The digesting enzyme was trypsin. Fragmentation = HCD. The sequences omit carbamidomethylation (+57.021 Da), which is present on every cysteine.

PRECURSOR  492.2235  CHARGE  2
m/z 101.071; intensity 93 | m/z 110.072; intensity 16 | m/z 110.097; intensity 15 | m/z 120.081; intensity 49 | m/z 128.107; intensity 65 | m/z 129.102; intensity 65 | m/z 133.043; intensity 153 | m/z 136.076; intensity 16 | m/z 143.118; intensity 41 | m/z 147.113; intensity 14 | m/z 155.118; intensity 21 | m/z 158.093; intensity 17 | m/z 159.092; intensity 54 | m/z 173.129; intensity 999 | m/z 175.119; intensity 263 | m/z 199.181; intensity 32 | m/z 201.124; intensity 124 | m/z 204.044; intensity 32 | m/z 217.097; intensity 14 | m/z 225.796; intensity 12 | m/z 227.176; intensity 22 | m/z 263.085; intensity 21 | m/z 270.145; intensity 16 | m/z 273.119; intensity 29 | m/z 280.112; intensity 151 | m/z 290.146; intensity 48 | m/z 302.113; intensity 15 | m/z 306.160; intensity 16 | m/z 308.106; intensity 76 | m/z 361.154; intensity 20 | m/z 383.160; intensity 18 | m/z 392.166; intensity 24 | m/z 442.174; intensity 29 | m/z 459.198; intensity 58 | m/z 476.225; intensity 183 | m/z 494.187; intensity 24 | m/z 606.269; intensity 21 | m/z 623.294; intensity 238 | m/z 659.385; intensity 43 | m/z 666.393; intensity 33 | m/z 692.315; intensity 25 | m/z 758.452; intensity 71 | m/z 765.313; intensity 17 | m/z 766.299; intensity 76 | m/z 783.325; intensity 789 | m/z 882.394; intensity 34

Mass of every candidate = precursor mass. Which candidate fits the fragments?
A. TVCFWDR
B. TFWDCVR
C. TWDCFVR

Best fit: A

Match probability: 0.99
Ion assignments:
  120.081 immonium F
  133.043 immonium C(cam)
  158.093 y1-NH3
  159.092 immonium W
  173.129 a2
  175.119 y1
  201.124 b2
  273.119 y2-NH3
  280.112 internal CF-CO
  290.146 y2
  302.113 internal WD
  308.106 internal CF
  361.154 b3
  383.160 y5-H2O^2
  392.166 y5^2
  459.198 y3-NH3
  476.225 y3
  494.187 internal CFW
  606.269 y4-NH3
  623.294 y4
  765.313 y5-H2O
  766.299 y5-NH3
  783.325 y5
  882.394 y6